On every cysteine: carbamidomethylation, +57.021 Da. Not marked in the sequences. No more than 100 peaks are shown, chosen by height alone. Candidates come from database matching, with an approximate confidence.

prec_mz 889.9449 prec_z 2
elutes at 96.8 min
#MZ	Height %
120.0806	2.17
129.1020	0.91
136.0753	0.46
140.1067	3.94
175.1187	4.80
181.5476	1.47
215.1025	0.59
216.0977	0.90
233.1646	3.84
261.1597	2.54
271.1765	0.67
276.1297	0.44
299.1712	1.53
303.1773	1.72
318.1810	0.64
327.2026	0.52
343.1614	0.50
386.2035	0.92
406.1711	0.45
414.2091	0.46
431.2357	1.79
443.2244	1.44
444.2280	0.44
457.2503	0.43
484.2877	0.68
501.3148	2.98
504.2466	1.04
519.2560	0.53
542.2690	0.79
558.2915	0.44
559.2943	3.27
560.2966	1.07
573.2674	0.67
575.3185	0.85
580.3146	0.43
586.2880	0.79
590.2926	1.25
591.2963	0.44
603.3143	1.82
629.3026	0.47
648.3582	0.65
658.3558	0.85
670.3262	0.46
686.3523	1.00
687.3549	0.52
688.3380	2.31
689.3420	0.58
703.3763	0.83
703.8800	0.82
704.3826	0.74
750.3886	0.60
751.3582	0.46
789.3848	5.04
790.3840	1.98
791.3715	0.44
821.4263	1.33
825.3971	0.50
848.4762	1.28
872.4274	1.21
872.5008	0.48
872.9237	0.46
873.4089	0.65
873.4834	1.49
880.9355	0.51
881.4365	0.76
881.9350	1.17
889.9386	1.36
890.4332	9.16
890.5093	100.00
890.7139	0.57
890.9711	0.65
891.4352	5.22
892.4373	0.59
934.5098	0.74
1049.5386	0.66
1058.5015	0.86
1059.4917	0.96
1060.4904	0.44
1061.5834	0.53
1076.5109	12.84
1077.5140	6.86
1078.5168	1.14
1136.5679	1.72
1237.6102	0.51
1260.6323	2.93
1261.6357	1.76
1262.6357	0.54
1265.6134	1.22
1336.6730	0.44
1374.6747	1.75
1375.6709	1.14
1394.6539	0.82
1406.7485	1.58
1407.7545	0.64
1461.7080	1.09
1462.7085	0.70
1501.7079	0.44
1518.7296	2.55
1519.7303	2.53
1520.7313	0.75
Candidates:
- IFGSNK(prop)WTTEQQQR (confidence 90%)
Modifications: propionylation on K6
Monoisotopic mass: 1777.8747 Da
Mass error: +0.3 ppm
Backbone bonds with an ion: 11 of 13
Protein match: ADP-ribosylation factor-like protein 6-interacting protein 1 (ARL6IP1, Q15041)
Protein positions: 91-104
Measured neutral mass: 1777.875 Da
Order not fixed by the main ion series: I1-F2, W7-T8
Fragment annotation: [(175.1187, "y1"), (303.1773, "y2"), (431.2357, "y3"), (559.2943, "y4"), (688.3380, "y5"), (789.3848, "y6"), (1076.5109, "y8"), (1260.6323, "y9"), (1374.6747, "y10"), (1461.7080, "y11"), (1518.7296, "y12"), (261.1597, "b2"), (318.1810, "b3"), (519.2560, "b5"), (703.3763, "b6"), (414.2091, "y3-NH3"), (542.2690, "y4-NH3"), (670.3262, "y5-H2O"), (873.4089, "y7-NH3"), (1058.5015, "y8-H2O"), (1059.4917, "y8-NH3"), (1501.7079, "y12-NH3"), (751.3582, "y12-NH3++"), (686.3523, "b6-NH3"), (872.4274, "b7-NH3"), (233.1646, "a2"), (880.9355, "prec-H2O++"), (881.4365, "prec-NH3++"), (889.9386, "prec++"), (271.1765, "internal NK(prop)-CO"), (299.1712, "internal NK(prop)"), (386.2035, "internal SNK(prop)"), (406.1711, "internal FGSN"), (443.2244, "internal GSNK(prop)"), (120.0806, "imm. F"), (444.2280, "internal GSNK(prop) M+1"), (560.2966, "y4 M+1"), (687.3549, "b6-NH3 M+1"), (689.3420, "y5 M+1"), (704.3826, "b6 M+1"), (790.3840, "y6 M+1"), (881.9350, "prec-NH3++ M+1"), (1060.4904, "y8-NH3 M+1"), (1077.5140, "y8 M+1"), (1078.5168, "y8 M+2"), (1261.6357, "y9 M+1"), (1262.6357, "y9 M+2"), (1375.6709, "y10 M+1"), (1462.7085, "y11 M+1"), (1519.7303, "y12 M+1"), (1520.7313, "y12 M+2")]

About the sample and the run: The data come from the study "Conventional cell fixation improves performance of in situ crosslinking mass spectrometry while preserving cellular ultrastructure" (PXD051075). Organisms in this study: Escherichia coli and Homo sapiens. Conditions of this sample: strain: A549; material: cells; treatment: 4% formaldehyde fixation; dose: 1 mM labeling reagent; time: 30 min labeling; medium: Ham's F-12K with 10% FBS. The peptides result from digestion with trypsin. Mass spectrometer Orbitrap Eclipse, fragmentation HCD.